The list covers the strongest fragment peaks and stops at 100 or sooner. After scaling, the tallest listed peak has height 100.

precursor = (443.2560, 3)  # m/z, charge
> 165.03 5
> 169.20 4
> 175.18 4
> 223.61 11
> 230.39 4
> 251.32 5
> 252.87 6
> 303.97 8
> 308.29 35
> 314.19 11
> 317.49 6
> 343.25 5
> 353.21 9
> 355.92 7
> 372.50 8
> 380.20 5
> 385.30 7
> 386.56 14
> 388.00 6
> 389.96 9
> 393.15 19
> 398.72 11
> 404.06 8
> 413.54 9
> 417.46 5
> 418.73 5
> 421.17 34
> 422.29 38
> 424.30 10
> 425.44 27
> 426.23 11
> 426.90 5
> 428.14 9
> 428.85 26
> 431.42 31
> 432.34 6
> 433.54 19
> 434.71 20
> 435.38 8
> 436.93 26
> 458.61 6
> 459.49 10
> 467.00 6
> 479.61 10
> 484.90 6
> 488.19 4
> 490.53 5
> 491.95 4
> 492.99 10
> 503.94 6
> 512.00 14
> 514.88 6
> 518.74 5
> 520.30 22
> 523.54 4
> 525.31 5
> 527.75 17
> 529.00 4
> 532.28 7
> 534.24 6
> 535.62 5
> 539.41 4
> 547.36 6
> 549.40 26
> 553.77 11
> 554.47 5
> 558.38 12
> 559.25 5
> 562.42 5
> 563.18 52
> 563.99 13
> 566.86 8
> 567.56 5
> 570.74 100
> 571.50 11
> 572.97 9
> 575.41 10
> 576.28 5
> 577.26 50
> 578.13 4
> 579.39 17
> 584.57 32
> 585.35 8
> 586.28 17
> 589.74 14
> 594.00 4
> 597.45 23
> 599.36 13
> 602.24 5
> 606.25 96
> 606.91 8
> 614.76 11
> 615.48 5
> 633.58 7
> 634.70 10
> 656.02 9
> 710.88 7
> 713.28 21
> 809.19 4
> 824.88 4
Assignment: VGGDREVKVNVR
Posterior probability: 95%
Modified residues: none; Elemental formula: C55H98N20O18; Calculated monoisotopic mass: 1326.7368 Da; Mass error: +7.0 ppm; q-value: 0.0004; Precursor neutral mass: 1326.746 Da; Residues the ladder does not order: G2-R5, E6-V7, V9-N10
Assigned peaks:
175.18  y_1
615.48  y_5
422.29  y_7²⁺
614.76  y_11²⁺
713.28  b_7
421.17  b_8²⁺
527.75  b_10²⁺
577.26  b_11²⁺

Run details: The digestion used trypsin. Setup: LTQ Orbitrap, CID. Fragments were measured at unit resolution, so match them within 0.5 m/z.